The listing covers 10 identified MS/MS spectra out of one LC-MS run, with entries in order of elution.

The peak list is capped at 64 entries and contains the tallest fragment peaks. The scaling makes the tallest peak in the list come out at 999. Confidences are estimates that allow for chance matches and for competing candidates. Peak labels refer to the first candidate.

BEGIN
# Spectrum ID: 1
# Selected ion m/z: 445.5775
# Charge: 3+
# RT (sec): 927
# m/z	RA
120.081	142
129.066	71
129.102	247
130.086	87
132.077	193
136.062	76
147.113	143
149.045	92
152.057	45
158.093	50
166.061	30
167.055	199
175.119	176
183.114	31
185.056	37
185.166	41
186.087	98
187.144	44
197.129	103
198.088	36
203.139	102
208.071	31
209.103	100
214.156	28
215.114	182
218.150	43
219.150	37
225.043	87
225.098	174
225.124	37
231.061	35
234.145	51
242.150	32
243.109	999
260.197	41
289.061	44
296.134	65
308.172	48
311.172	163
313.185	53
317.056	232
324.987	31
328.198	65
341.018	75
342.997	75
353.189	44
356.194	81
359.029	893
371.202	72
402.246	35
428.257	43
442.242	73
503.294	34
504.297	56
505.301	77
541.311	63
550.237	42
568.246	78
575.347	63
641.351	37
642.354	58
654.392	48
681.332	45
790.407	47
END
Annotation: 147.113 is y1, 234.145 is y2, 371.202 is y3, 442.242 is y4, 541.311 is y5, 654.392 is y6, 225.098 is b2, 296.134 is b3, 568.246 is b6, 681.332 is b7, 129.102 is y1-H2O, 130.086 is y1-NH3, 353.189 is y3-H2O, 550.237 is b6-H2O
Candidate: SHAQSGILVAHSK, 0.90
Intensity explained: 19%; Bonds covered: 9 of 12; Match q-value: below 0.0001; Organism: Proteus mirabilis

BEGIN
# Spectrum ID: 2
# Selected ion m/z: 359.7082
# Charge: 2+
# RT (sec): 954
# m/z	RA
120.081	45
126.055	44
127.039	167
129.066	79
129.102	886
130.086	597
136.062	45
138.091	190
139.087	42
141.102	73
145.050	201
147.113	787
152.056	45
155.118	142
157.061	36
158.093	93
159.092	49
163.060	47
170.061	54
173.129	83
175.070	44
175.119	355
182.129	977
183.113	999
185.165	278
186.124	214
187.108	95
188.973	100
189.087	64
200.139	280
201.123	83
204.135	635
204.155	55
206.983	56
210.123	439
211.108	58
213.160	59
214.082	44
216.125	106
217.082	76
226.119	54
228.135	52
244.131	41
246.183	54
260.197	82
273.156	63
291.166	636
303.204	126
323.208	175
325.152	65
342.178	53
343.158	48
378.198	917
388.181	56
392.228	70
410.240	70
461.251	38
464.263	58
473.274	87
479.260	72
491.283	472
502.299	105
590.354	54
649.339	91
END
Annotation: 147.113 is y1, 204.135 is y2, 291.166 is y3, 378.198 is y4, 491.283 is y5, 590.354 is y6, 228.135 is b2, 129.102 is y1-H2O, 130.086 is y1-NH3, 186.124 is y2-H2O, 187.108 is y2-NH3, 273.156 is y3-H2O, 473.274 is y5-H2O, 210.123 is b2-H2O, 211.108 is b2-NH3, 323.208 is b3-H2O, 410.240 is b4-H2O, 200.139 is a2, 157.061 is int. SS-H2O, 173.129 is int. LS-CO, 175.070 is int. SS, 183.113 is int. LS-H2O, 185.165 is int. VL-CO, 201.123 is int. LS, 213.160 is int. VL
Candidate: QVLSSGK, 0.99
Intensity explained: 66%; Bonds covered: 6 of 6; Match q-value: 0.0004; Organism: Proteus mirabilis

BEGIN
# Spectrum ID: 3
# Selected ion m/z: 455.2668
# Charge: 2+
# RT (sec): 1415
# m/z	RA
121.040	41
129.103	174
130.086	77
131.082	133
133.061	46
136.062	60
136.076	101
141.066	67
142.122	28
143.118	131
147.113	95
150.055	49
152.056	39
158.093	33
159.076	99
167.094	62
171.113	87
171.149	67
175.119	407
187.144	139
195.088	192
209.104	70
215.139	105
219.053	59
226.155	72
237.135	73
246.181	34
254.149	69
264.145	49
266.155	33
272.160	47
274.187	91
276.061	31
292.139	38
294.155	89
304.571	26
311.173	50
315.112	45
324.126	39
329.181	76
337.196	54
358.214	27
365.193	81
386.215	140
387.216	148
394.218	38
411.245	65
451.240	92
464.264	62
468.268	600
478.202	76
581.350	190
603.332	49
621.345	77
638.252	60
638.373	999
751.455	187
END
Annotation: 175.119 is y1, 274.187 is y2, 411.245 is y3, 468.268 is y4, 581.350 is y5, 638.373 is y6, 751.455 is y7, 159.076 is b2, 272.160 is b3, 329.181 is b4, 158.093 is y1-NH3, 394.218 is y3-NH3, 451.240 is y4-NH3, 621.345 is y6-NH3, 141.066 is b2-H2O, 254.149 is b3-H2O, 311.173 is b4-H2O, 131.082 is a2, 143.118 is int. IG-CO, 167.094 is int. GH-CO, 171.113 is int. IG, 187.144 is int. TI-CO, 195.088 is int. GH, 215.139 is int. TI, 237.135 is int. HV, 294.155 is int. GHV, 365.193 is int. GIGH
Candidate: GTIGIGHVR, 0.99
Intensity explained: 69%; Bonds covered: 7 of 8; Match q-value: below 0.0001; Organism: Proteus mirabilis

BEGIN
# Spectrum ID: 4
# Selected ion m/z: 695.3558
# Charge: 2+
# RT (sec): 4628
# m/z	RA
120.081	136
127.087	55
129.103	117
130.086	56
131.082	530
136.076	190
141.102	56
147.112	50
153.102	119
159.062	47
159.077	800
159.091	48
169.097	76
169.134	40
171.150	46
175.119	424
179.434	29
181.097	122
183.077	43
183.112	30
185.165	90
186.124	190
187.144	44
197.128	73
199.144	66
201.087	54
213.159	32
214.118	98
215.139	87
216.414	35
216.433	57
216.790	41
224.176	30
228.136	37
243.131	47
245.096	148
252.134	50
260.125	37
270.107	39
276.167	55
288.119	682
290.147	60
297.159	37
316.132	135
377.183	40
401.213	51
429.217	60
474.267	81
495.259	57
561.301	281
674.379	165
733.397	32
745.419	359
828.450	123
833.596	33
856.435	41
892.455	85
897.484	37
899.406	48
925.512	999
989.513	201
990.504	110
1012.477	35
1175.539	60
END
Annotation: 175.119 is y1, 290.147 is y2, 474.267 is y4, 561.301 is y5, 674.379 is y6, 745.419 is y7, 892.455 is y8, 989.513 is y9, 495.259 is y9++, 159.077 is b2, 288.119 is b3, 925.512 is y9-CH4SO, 270.107 is b3-H2O, 131.082 is a2, 260.125 is a3, 183.077 is int. AE-H2O, 201.087 is int. AE, 245.096 is int. PM[+15.9949], 316.132 is int. PM[+15.9949]A, 429.217 is int. LPM[+15.9949]A
Candidate: SAELPM[+15.9949]AISAIDR, 0.99
Intensity explained: 64%; Bonds covered: 10 of 12; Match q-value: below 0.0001; Organism: Proteus mirabilis

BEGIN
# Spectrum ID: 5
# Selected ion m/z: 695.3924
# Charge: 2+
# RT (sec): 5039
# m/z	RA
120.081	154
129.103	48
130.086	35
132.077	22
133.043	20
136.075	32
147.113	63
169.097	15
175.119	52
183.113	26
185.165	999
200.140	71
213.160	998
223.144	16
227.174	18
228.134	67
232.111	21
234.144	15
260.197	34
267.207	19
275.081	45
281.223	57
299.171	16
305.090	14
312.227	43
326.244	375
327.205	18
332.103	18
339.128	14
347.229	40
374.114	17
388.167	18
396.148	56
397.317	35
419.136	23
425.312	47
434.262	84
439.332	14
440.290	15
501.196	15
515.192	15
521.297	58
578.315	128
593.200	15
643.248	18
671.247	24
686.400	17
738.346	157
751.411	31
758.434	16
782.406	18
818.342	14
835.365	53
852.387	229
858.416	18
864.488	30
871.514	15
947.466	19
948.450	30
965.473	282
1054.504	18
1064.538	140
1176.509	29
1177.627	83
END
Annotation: 147.113 is y1, 260.197 is y2, 347.229 is y3, 434.262 is y4, 521.297 is y5, 578.315 is y6, 738.346 is y7, 852.387 is y8, 965.473 is y9, 1064.538 is y10, 1177.627 is y11, 213.160 is b2, 326.244 is b3, 425.312 is b4, 129.103 is y1-H2O, 130.086 is y1-NH3, 835.365 is y8-NH3, 947.466 is y9-H2O, 948.450 is y9-NH3, 185.165 is a2, 397.317 is a4, 200.140 is int. LN-CO, 228.134 is int. LN, 275.081 is int. NC[+57.0215], 305.090 is int. C[+57.0215]GS, 312.227 is int. VLV, 327.205 is int. VLN, 332.103 is int. NC[+57.0215]G, 388.167 is int. LNC[+57.0215], 419.136 is int. NC[+57.0215]GS, 440.290 is int. LVLN, 133.043 is imm(C(cam))
Candidate: LVLVLNC[+57.0215]GSSSLK, 0.99
Intensity explained: 83%; Bonds covered: 11 of 12; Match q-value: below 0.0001; Organism: Proteus mirabilis

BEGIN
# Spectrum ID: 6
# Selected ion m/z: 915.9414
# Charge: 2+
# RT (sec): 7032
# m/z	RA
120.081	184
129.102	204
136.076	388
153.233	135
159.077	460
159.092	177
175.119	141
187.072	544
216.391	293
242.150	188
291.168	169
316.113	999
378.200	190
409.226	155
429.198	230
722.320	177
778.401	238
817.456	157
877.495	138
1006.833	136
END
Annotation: 291.168 is y3, 378.200 is y4, 778.401 is y8, 187.072 is b2, 316.113 is b3, 429.198 is b4, 129.102 is y1-H2O, 159.077 is a2, 242.150 is int. IGA, 136.076 is imm(Y)
Candidate: DAEIIGAYGYASEISSGK, 0.90
Intensity explained: 68%; Bonds covered: 6 of 17; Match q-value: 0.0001; Organism: Proteus mirabilis

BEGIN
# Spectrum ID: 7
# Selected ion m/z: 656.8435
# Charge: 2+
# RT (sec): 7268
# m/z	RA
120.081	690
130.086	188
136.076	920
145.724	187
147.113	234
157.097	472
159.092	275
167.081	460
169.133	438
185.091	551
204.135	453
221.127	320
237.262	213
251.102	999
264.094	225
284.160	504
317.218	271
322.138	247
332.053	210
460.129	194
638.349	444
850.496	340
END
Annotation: 147.113 is y1, 204.135 is y2, 317.218 is y3, 638.349 is y6, 850.496 is y8, 130.086 is y1-NH3, 251.102 is a2, 157.097 is int. PS-CO, 167.081 is int. PS-H2O, 185.091 is int. PS, 284.160 is int. PSV, 322.138 is int. TGY, 136.076 is imm(Y)
Candidate: DYPSVITGYLGK, 0.90
Intensity explained: 69%; Bonds covered: 5 of 11; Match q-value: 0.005; Organism: Proteus mirabilis

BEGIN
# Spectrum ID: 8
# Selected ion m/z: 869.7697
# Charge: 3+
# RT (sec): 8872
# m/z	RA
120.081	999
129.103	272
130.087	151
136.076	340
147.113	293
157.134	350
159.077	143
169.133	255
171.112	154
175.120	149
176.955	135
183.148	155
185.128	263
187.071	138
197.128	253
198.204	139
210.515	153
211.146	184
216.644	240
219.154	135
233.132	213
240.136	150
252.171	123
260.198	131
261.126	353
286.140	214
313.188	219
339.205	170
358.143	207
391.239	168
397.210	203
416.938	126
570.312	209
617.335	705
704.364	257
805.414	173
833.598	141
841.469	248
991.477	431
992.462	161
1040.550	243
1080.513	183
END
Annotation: 147.113 is y1, 260.198 is y2, 391.239 is y3, 617.335 is y5, 704.364 is y6, 805.414 is y7, 991.477 is y9, 185.128 is b2, 1040.550 is b11, 129.103 is y1-H2O, 130.087 is y1-NH3, 157.134 is a2, 159.077 is int. TG, 171.112 is int. LG, 187.071 is int. GE, 286.140 is int. TSP, 313.188 is int. ALGA, 358.143 is int. PEM, 120.081 is imm(F)
Candidate: IALGAQDTGVNLSGAFTGETSPEMLK, 0.90
Intensity explained: 56%; Bonds covered: 9 of 25; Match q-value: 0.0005; Organism: Proteus mirabilis

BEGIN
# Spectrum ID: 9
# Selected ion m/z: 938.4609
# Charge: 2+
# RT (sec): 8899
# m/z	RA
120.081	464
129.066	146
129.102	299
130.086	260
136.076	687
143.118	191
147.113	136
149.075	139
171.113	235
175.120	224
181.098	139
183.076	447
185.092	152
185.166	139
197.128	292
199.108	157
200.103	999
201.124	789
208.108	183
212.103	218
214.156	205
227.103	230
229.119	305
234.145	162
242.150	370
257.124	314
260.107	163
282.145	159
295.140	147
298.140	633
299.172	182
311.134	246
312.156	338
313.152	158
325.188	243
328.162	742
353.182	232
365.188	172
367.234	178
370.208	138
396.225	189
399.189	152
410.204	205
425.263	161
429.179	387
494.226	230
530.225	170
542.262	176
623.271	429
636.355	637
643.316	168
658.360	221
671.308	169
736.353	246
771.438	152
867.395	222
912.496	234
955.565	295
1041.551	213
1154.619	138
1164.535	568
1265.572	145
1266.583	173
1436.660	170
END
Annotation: 147.113 is y1, 234.145 is y2, 365.188 is y3, 494.226 is y4, 623.271 is y5, 736.353 is y6, 867.395 is y7, 1164.535 is y10, 1265.572 is y11, 200.103 is b2, 328.162 is b3, 129.102 is y1-H2O, 130.086 is y1-NH3, 183.076 is b2-NH3, 311.134 is b3-NH3, 298.140 is int. PEA, 299.172 is int. QLG, 370.208 is int. QQL, 399.189 is int. TPEA, 429.179 is int. PEAM, 542.262 is int. PEAMI, 671.308 is int. PEAMIE, 1266.583 is y11 isotope
Candidate: AQQLGITPEAMIEEMSK, 0.99
Intensity explained: 42%; Bonds covered: 11 of 16; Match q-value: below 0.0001; Organism: Proteus mirabilis

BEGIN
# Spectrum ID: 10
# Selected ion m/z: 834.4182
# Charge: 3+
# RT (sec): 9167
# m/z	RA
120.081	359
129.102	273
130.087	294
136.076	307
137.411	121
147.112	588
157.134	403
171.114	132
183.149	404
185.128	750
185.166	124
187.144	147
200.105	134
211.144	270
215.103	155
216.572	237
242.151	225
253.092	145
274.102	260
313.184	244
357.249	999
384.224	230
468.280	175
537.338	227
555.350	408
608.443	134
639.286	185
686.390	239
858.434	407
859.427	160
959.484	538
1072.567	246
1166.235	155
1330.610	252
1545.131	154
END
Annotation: 147.112 is y1, 357.249 is y3, 555.350 is y5, 686.390 is y6, 858.434 is y8, 959.484 is y9, 1072.567 is y10, 185.128 is b2, 1330.610 is b12, 129.102 is y1-H2O, 130.087 is y1-NH3, 537.338 is y5-H2O, 157.134 is a2, 183.149 is int. PI-CO, 200.105 is int. QA, 211.144 is int. PI, 242.151 is int. LQ, 253.092 is int. HD, 274.102 is int. DAS, 313.184 is int. ALQ, 384.224 is int. ALQA, 136.076 is imm(Y)
Candidate: IALQAMYHDASEVITGDMPTPIK, 0.90
Intensity explained: 78%; Bonds covered: 9 of 22; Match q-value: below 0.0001; Organism: Proteus mirabilis

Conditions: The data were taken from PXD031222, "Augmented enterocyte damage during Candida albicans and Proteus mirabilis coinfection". Species in the dataset: Candida albicans and Proteus mirabilis HI4320. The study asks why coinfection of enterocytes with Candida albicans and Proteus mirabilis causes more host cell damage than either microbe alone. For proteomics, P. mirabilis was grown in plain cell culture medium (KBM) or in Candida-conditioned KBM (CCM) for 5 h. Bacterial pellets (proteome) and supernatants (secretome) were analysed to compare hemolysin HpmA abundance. Sample details: strain: HI4320; medium: KBM cell culture medium; treatment: none (unconditioned medium); time: 5 h. Protease used: trypsin. MS instrument: Q Exactive HF.